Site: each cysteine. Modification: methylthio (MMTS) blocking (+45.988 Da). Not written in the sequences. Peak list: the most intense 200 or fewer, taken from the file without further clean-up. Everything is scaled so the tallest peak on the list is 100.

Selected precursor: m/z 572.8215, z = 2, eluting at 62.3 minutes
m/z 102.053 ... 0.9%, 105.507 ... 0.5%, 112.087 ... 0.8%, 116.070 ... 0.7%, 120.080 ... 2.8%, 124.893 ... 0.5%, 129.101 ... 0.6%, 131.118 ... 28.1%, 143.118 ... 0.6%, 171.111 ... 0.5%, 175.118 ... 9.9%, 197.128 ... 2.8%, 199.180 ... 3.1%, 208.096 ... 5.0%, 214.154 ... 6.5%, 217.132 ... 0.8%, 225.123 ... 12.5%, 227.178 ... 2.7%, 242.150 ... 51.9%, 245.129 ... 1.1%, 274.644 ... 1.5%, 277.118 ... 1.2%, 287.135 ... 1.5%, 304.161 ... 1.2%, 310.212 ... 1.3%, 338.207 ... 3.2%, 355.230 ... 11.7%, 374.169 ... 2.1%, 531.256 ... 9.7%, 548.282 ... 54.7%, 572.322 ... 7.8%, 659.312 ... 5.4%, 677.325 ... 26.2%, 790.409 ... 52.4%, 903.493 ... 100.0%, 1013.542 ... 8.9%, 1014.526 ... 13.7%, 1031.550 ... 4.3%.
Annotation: 175.118 y1 +R | 304.161 y2 +E | 548.282 y4 +PF | 274.644 y4++ | 677.325 y5 +E | 790.409 y6 +L | 903.493 y7 +L | 1031.550 y8 +Q | 242.150 b2 +LQ | 355.230 b3 +L | 287.135 y2-NH3 | 531.256 y4-NH3 | 659.312 y5-H2O | 1013.542 y8-H2O | 1014.526 y8-NH3 | 225.123 b2-NH3 | 338.207 b3-NH3 | 214.154 a2 | 217.132 int PF-CO | 245.129 int PF | 277.118 int FE | 374.169 int EPF | 112.087 immonium R-NH3 | 120.080 immonium F
Best candidate: LQLLEPFER
Estimated probability: 0.99
Mods: none; Mass error: -0.3 ppm; Source protein: Aconitate hydratase, mitochondrial (AOXY_G33950, A0AAD8CIW6); Position in protein: 522-530; Order not shown by the fragments: P6-F7

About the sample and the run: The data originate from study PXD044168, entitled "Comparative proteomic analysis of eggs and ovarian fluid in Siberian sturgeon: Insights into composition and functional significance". Taxonomy: Acipenser baerii. The proteins had been digested by trypsin. Measured on Orbitrap Exploris 480.